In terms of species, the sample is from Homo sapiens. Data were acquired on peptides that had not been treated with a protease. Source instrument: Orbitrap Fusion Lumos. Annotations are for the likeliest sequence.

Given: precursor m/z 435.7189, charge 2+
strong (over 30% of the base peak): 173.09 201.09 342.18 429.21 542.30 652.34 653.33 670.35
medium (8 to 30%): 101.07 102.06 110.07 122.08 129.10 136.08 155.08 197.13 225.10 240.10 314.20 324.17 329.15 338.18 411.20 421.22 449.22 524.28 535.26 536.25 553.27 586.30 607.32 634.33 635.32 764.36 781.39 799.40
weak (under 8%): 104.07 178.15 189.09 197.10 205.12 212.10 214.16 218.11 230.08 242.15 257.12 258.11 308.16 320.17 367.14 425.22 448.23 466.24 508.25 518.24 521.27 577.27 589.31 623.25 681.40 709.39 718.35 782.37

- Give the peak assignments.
  y2 at 205.12, y3 at 342.18, y4 at 429.21, y5 at 542.30, y6 at 670.35, y7 at 799.40, b2 at 201.09, b3 at 329.15, y3-H2O at 324.17, y4-H2O at 411.20, y5-H2O at 524.28, y6-H2O at 652.34, y6-NH3 at 653.33, y7-H2O at 781.39, y7-NH3 at 782.37, a2 at 173.09, int. SH-CO at 197.10, int. QL-CO at 214.16, int. SH at 225.10, int. EQ-H2O at 240.10, int. QL at 242.15, int. EQ at 258.11, int. LSH-H2O at 320.17, int. LSH at 338.18, int. LSHS at 425.22, int. QLSH at 466.24, Imm-Q at 101.07, Imm-E at 102.06, Imm-H at 110.07

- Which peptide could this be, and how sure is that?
  1. AEQLSHSV | near certain, 99%